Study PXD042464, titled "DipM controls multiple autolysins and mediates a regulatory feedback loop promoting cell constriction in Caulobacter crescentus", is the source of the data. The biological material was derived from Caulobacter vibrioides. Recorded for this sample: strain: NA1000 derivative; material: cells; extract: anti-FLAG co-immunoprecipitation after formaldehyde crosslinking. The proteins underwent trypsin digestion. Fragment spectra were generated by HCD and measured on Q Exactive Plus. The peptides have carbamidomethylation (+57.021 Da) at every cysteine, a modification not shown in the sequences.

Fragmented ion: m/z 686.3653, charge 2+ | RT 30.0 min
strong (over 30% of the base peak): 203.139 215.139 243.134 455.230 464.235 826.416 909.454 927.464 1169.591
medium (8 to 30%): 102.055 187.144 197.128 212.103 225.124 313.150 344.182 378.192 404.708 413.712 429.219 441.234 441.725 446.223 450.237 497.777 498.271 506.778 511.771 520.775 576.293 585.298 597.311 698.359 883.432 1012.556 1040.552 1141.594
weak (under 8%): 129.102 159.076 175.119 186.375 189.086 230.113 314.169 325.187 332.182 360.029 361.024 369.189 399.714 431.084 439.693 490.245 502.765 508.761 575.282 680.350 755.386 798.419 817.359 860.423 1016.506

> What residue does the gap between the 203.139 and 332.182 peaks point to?
The gap equals 129.043 and corresponds to glutamate (E), which has a residue mass of 129.043.

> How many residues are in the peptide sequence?
Number of residues: 14.

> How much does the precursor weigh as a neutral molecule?
The neutral mass is 1370.716 Da, from (m/z − 1.00728) × 2.

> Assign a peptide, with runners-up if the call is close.
1) TGRNPATGATIEIA - 0.99

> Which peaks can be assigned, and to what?
m/z 203.139: y2
m/z 332.182: y3
m/z 159.076: b2
m/z 429.219: b4
m/z 597.311: b6
m/z 698.359: b7
m/z 755.386: b8
m/z 378.192: b8++
m/z 826.416: b9
m/z 413.712: b9++
m/z 927.464: b10
m/z 464.235: b10++
m/z 1040.552: b11
m/z 520.775: b11++
m/z 1169.591: b12
m/z 585.298: b12++
m/z 314.169: y3-H2O
m/z 680.350: b7-H2O
m/z 369.189: b8-H2O++
m/z 404.708: b9-H2O++
m/z 909.454: b10-H2O
m/z 455.230: b10-H2O++
m/z 511.771: b11-H2O++
m/z 576.293: b12-H2O++
m/z 798.419: a9
m/z 1012.556: a11
m/z 1141.594: a12
m/z 187.144: internal TI-CO
m/z 197.128: internal TI-H2O
m/z 212.103: internal NP
m/z 215.139: internal TI
m/z 225.124: internal IE-H2O
m/z 230.113: internal ATG
m/z 243.134: internal IE
m/z 344.182: internal TIE
m/z 102.055: immonium E

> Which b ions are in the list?
b2, b4, b6, b7, b8, b9, b10, b11 and b12.

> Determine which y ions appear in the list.
y2 and y3.

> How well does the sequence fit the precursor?
The deviation from the calculated m/z of 686.3650 is +0.5 ppm.